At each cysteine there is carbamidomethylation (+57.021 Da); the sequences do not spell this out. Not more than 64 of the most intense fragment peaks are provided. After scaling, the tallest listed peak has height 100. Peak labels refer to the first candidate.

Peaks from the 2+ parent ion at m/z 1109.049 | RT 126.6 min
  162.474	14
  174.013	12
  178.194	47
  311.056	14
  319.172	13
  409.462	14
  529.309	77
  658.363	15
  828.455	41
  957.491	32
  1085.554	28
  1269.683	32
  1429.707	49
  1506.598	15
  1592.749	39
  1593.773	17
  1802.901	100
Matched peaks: y3 = 319.172, y5 = 529.309, y8 = 828.455, y9 = 957.491, y10 = 1085.554, y12 = 1269.683, y13 = 1429.707, y14 = 1592.749, y16 = 1802.901
What it could be:
1. GGAQTPLYCALQEGIEPLSGR (0.99)
Modified residues: only the fixed ones; Molecular formula: C95H153N27O32S; Monoisotopic mass: 2216.0896 Da; Matched intensity: 74%; Cleavages seen: 9 of 20; Taxon: Homo sapiens; Observed mass: 2216.083 Da; Residues the ladder does not order: G1-T5, P6-L7, A10-L11, G14-E16, P17-L18, S19-R21

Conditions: The sample derives from Homo sapiens. Label-free quantitative proteomics of organelle (mitochondria)-enriched fractions of retinal pigment epithelium from human donor eyes, comparing donors without AMD (Minnesota Grading System stage 1) with donors with early AMD (stage 2). The aim is to find dysregulation of the RPE mitochondrial proteome during the transition from healthy aging to early AMD. Experimental condition: material: retinal pigment epithelium, organelle-enriched fraction; clinical group: no AMD (Minnesota Grading System stage 1). The proteins underwent trypsin digestion. MS/MS acquired on Orbitrap Fusion Lumos.